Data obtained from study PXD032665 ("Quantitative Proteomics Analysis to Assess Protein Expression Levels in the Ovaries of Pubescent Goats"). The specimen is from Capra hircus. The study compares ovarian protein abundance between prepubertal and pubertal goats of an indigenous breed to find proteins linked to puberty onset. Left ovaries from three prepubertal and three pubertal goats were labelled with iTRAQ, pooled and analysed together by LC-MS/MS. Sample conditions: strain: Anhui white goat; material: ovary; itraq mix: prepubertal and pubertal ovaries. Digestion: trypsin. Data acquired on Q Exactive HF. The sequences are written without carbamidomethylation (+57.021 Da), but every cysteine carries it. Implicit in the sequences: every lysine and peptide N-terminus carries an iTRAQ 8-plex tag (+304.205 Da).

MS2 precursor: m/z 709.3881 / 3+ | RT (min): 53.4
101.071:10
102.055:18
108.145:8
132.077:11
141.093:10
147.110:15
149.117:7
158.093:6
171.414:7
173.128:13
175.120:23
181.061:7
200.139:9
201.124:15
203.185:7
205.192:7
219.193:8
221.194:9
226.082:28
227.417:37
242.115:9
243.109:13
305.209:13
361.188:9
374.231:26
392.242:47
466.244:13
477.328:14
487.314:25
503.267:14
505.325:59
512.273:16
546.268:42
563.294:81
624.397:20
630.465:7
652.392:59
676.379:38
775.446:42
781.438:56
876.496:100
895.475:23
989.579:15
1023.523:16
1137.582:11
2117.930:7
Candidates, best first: {"SLFENQNITVIPSGFR": "very high"}
Chemical formula: C89[13C]7H152N25[15N]O28
Bond coverage: 13 of 15
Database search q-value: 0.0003
Precursor neutral mass: 2125.142 Da
Fragment ions:
101.07 → immonium Q
102.06 → immonium E
158.09 → y(1)-17
173.13 → int. TV-28
175.12 → y(1)
201.12 → int. TV
242.12 → int. PSG
243.11 → int. NQ
392.24 → b(1)
466.24 → y(4)
477.33 → a(2)
487.31 → b(2)-18
505.33 → b(2)
546.27 → y(5)-17
563.29 → y(5)
624.40 → a(3)
652.39 → b(3)
676.38 → y(6)
775.45 → y(7)
781.44 → b(4)
876.50 → y(8)
895.48 → b(5)
989.58 → y(9)
1023.52 → b(6)
1137.58 → b(7)